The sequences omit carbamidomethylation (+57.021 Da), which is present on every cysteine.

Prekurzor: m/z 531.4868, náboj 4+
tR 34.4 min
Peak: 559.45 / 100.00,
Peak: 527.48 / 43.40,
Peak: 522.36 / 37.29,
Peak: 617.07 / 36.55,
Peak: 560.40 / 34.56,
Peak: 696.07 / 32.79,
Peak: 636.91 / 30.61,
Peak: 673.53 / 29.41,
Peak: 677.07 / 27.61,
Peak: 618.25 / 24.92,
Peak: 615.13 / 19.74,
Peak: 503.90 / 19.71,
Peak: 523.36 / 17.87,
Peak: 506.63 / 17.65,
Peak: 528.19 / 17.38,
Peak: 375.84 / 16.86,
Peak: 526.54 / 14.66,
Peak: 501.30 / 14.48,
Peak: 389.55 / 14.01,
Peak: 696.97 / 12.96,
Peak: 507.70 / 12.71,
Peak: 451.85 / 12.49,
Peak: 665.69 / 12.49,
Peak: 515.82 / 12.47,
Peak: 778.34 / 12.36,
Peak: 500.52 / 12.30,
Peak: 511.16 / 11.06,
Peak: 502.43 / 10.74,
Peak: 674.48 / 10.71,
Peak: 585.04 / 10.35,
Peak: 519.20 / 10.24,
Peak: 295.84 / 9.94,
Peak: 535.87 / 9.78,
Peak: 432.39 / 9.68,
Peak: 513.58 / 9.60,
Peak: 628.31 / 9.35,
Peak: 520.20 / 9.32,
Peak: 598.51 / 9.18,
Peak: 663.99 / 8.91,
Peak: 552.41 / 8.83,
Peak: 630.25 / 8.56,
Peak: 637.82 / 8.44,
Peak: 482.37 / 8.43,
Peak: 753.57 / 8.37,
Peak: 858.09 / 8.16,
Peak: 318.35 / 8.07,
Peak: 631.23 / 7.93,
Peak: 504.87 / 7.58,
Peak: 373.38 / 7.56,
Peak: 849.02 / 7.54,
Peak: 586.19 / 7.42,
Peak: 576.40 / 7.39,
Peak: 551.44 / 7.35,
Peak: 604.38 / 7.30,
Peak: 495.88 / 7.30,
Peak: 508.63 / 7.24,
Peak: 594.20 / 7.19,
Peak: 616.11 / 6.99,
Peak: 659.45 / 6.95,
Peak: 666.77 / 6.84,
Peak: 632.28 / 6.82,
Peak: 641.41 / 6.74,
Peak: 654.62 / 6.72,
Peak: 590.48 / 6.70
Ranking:
#1 AYHM[Oxidation]VCLDPDM[Oxidation]EKAPEGK, probability 99%
PTMs: oxidation on M4 and oxidation on M11; Calculated mass: 2121.9169 Da; Bonds covered: 7 of 17; From protein: Chromodomain-helicase-DNA-binding protein 4 (CHD4, Q14839); Species: Homo sapiens; Measured neutral mass: 2121.918 Da; Order taken from the database: A1-M4, D10-K13, A14-K18
Fragment ions: {"y10^3": 373.38, "y5": 501.30, "b8^2": 503.90, "b4": 519.20, "b9^2": 552.41, "y10^2": 559.45, "y11^2": 617.07, "y12^2": 673.53, "y13^2": 753.57, "b6": 778.34}

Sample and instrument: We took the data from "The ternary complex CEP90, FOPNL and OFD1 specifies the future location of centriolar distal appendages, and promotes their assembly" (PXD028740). The specimen is from Homo sapiens. The sample: strain: HEK293 Flp-In T-REx; material: centrosome-nucleus complexes; extract: streptavidin pull-down (BioID). The peptides result from digestion with trypsin. Instrument = Orbitrap Fusion; fragmentation = CID. MS2 resolution: low (0.5 m/z tolerance).